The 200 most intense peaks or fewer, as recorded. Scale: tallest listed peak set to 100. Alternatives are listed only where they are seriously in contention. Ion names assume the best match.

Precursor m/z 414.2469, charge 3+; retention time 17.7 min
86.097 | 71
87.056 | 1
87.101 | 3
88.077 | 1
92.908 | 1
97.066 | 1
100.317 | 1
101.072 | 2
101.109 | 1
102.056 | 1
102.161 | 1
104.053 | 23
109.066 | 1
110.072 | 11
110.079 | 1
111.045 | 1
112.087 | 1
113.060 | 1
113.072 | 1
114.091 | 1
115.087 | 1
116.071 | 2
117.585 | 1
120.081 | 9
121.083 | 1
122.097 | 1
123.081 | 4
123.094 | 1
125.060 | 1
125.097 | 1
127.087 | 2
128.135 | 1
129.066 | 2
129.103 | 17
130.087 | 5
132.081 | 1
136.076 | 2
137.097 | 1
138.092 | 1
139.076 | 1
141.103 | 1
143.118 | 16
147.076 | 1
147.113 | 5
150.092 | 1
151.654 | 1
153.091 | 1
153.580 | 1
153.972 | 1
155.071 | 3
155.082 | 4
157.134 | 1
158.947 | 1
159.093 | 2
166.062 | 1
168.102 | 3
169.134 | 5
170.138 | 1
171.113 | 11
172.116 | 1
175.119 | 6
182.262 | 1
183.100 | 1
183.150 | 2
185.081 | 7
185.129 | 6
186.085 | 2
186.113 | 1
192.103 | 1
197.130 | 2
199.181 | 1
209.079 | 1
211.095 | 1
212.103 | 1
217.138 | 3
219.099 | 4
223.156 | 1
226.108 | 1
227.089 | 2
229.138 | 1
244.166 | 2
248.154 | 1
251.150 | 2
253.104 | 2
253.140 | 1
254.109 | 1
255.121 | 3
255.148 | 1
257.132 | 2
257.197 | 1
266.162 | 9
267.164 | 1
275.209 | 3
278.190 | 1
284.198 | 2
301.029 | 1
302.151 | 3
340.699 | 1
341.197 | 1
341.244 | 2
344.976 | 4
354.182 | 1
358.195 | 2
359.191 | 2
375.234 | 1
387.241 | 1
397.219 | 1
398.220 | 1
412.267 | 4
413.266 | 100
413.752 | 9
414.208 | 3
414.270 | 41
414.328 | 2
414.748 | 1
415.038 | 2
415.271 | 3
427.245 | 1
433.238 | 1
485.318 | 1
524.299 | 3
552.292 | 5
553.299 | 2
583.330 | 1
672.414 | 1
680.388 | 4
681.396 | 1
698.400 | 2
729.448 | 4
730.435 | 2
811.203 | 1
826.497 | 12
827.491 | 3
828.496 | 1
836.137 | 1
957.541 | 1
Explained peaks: 147.113 -> y1, 275.209 -> y2, 412.267 -> y3, 672.414 -> y5, 729.448 -> y6, 826.497 -> y7, 957.541 -> y8, 171.113 -> b2, 284.198 -> b3, 129.103 -> y1-H2O, 130.087 -> y1-NH3, 257.197 -> y2-H2O, 143.118 -> a2, 127.087 -> int(PG-CO), 155.082 -> int(PG), 223.156 -> int(IH-CO), 251.150 -> int(IH), 266.162 -> int(HK), 302.151 -> int(PGF), 398.220 -> int(FIH), 552.292 -> int(PGFIH), 680.388 -> int(PGFIHK), 86.097 -> L/I immonium, 101.109 -> K immonium, 104.053 -> M immonium, 110.072 -> H immonium, 120.081 -> F immonium, 87.101 -> L/I immonium 13C, 121.083 -> F immonium 13C, 172.116 -> b2 13C, 267.164 -> int(HK) 13C, 553.299 -> int(PGFIH) 13C, 681.396 -> int(PGFIHK) 13C
Candidate sequences: {"IGIMPGFIHKK": "high"}
Precursor error: +2.2 ppm | Share of listed intensity explained: 43% | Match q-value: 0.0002 | Source protein: Succinate--CoA ligase [ADP-forming] subunit alpha (sucD, A0A0K2G850)

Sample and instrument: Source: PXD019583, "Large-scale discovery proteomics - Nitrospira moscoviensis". The sample derives from Nitrospira moscoviensis. Recorded for this sample: strain: M-1; genome: NZ_CP011801.1; material: cells; medium: NOB mineral salts medium with nitrite; setting: membrane bioreactor, steady state; extract: membrane protein fraction (DDM solubilised). Protein digestion was performed with trypsin. What were the spectra measured on? Q Exactive.